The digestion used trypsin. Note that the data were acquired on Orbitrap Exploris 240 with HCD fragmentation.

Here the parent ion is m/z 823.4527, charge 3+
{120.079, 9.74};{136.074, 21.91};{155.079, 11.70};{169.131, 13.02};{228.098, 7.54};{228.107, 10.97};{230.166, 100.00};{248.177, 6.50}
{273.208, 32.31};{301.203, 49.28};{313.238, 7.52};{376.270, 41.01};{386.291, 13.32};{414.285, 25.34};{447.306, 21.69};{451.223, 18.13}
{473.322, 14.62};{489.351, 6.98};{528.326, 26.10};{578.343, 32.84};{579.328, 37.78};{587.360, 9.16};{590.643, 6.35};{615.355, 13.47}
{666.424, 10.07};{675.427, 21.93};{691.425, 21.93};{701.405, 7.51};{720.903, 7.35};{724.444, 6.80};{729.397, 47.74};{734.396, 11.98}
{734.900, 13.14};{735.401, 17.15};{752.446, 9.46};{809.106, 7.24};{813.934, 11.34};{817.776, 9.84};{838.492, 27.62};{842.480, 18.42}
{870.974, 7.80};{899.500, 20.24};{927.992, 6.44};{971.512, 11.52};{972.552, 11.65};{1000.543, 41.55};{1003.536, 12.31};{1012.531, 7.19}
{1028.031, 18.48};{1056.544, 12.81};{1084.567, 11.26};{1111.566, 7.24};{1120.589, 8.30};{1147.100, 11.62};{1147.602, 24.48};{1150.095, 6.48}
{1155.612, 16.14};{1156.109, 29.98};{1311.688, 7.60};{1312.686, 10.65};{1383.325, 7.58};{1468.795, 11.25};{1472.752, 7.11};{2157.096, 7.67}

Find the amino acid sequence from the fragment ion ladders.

Neutral mass 2467.336 Da (precursor m/z 823.4527, 3+).

y-ion ladder, read starting at the C-terminus, from H2O plus a proton (19.018):
y1 376.270: +357.252 = K(+229.16)
y2 447.306: +71.036 = A
y3 578.343: +131.037 = M
y4 691.425: +113.082 = L/I
y5 838.492: +147.067 = F
y 1468.795: +630.303 = an unresolved gap
Gap from the last y ion to MH+: 999.55 = an unresolved gap

b series, N-terminal end first, starting from the mass of a proton (1.007):
b1 301.203: +300.196 = A with the terminal +229.16
b2 414.285: +113.082 = L/I
b3 528.326: +114.041 = N
b4 615.355: +87.029 = S
b5 729.397: +114.042 = N
b6 842.480: +113.083 = L/I
b7 899.500: +57.020 = G
b8 1000.543: +101.043 = T
b 1311.688: +311.145 = an unresolved gap

b 1311.688 plus y 838.492 differs from the neutral mass plus two protons by 319.17 = possibly R + Y (order not shown)

Reading, N- to C-terminus: [TMT6plex]-ALNSNLGT<311.145><319.17>FLMAK[TMT6plex] (unresolved stretches are given as masses). L is written for L/I.

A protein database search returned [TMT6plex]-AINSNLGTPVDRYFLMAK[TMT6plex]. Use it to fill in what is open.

311.145: PVD, 311.148 by calculation
319.17: RY, 319.164 by calculation
Total: 2467.366 Da calculated, 2467.336 Da from the precursor.

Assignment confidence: 99%
Marked peaks:
120.08 → immonium F
136.07 → immonium Y
230.17 → intact tag
273.21 → a1
301.20 → b1
376.27 → y1
386.29 → a2
414.29 → b2
447.31 → y2
528.33 → b3
578.34 → y3
579.33 → y7(2+)
587.36 → a4
615.36 → b4
691.43 → y4
701.41 → a5
729.40 → b5
734.40 → b12(2+)
734.90 → y10(2+)
735.40 → y10(2+) M+1
813.93 → y12(2+)
817.78 → prec-NH3(3+)
838.49 → y5
842.48 → b6
899.50 → b7
972.55 → a8
1000.54 → b8
1028.03 → y16(2+)
1084.57 → y17(2+)
1311.69 → b11
1312.69 → b11 M+1
1468.80 → y10